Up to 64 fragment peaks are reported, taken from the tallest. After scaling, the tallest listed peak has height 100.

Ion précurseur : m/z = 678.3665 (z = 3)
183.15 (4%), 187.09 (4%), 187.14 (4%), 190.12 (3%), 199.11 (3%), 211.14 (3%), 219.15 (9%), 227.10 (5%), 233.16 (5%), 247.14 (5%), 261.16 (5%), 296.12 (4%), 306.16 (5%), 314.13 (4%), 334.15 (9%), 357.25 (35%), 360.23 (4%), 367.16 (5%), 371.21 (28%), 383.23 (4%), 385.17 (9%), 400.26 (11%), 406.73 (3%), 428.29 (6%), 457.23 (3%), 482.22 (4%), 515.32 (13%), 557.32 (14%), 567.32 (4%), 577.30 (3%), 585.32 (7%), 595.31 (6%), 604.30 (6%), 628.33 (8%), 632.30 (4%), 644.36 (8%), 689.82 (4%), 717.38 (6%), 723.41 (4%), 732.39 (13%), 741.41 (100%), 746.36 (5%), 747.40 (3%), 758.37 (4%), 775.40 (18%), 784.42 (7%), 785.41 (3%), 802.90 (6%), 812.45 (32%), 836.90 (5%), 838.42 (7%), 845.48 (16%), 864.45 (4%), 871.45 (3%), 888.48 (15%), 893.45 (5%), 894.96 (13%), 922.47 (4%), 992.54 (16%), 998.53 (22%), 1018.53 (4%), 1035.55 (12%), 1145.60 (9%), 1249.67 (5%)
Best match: (carb)-KEDLVFIFWAPESAPLK
Estimated confidence: almost certain, 99%
Alternative assignments: n/a
Modifications: carbamylation on the N-terminus
Molecular formula: C98H145N21O26
Precursor error: +5.3 ppm
Matched intensity: 69%
Cleavages seen: 10 of 16
Interpreted peaks: 183.15 = internal PL-CO, 199.11 = internal PE-CO, 211.14 = internal PL, 219.15 = internal VF-CO, 227.10 = internal PE, 233.16 = internal FI-CO, 247.14 = internal VF, 261.16 = internal FI, 296.12 = internal PES-H2O, 306.16 = internal FW-CO, 314.13 = internal PES, 334.15 = internal FW, 357.25 = y3, 360.23 = internal LVF, 371.21 = y7^2, 385.17 = internal APES, 406.73 = y8^2, 428.29 = y4, 457.23 = internal EDLV, 482.22 = internal PESAP, 515.32 = y5, 595.31 = internal PESAPL, 628.33 = b5, 644.36 = y6, 723.41 = y7-H2O, 741.41 = y7, 747.40 = a6, 758.37 = b6-NH3, 775.40 = b6, 812.45 = y8, 871.45 = b7-NH3, 888.48 = b7, 998.53 = y9, 1018.53 = b8-NH3, 1035.55 = b8, 1145.60 = y10

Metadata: The specimen is from Homo sapiens. Conditions of this sample: run type: fraction series; material: cell lysate tryptic digest; method: 2D SCX-RP UHPLC-MS/MS, long gradients; fraction: SCX 50 mM salt step. The peptides come from proteins digested with trypsin. Fragmentation method: HCD.